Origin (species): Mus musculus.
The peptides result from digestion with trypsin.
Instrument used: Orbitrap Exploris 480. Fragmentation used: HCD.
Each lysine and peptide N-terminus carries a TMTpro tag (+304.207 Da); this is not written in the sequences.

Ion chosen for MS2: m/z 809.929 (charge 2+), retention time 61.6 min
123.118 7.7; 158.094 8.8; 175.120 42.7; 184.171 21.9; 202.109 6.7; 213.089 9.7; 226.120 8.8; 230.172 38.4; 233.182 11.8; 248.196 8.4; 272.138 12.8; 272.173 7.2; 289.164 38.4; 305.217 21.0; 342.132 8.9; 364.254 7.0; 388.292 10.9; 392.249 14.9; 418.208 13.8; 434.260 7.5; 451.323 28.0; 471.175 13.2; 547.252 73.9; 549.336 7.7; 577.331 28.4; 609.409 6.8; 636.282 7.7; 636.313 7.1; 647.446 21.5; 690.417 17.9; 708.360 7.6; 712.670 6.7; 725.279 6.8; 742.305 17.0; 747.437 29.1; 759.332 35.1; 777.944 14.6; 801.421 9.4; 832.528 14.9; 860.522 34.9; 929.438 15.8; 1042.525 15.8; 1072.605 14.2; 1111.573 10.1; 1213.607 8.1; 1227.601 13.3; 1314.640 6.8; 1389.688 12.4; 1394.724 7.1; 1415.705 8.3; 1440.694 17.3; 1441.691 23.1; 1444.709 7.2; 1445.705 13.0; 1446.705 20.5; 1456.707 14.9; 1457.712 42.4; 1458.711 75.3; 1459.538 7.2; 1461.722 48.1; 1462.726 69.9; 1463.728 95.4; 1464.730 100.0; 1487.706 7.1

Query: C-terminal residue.
It is arginine (R).

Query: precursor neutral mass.
1617.843 Da; that is (m/z − 1.00728) times 2.

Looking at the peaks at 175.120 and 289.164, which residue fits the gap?
The distance between the peaks is 114.044, which fits the residue mass of asparagine (N), 114.043.

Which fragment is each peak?
m/z 175.12: y1
m/z 289.16: y2
m/z 418.21: y3
m/z 547.25: y4
m/z 759.33: y6
m/z 929.44: y8
m/z 1042.53: y9
m/z 1227.60: y11
m/z 392.25: b1
m/z 577.33: b3
m/z 690.42: b4
m/z 747.44: b5
m/z 860.52: b6
m/z 1072.61: b8
m/z 158.09: y1-NH3
m/z 272.14: y2-NH3
m/z 742.31: y6-NH3
m/z 364.25: a1
m/z 549.34: a3
m/z 832.53: a6
m/z 801.42: p-NH3++
m/z 342.13: internal-PDE
m/z 471.18: internal-PDEE
m/z 305.22: cleaved tag

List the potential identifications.
SGQLGLPDEENR
Assignment confidence: confident, 99%
Close rivals: none in contention

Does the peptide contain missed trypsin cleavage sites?
No.

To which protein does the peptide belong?
Secretogranin-2 (Scg2, Q03517), residues 287 to 298.

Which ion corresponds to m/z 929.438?
The signal at m/z 929.438 is annotated y8: the last 8 residues (GLPDEENR), charge 1+.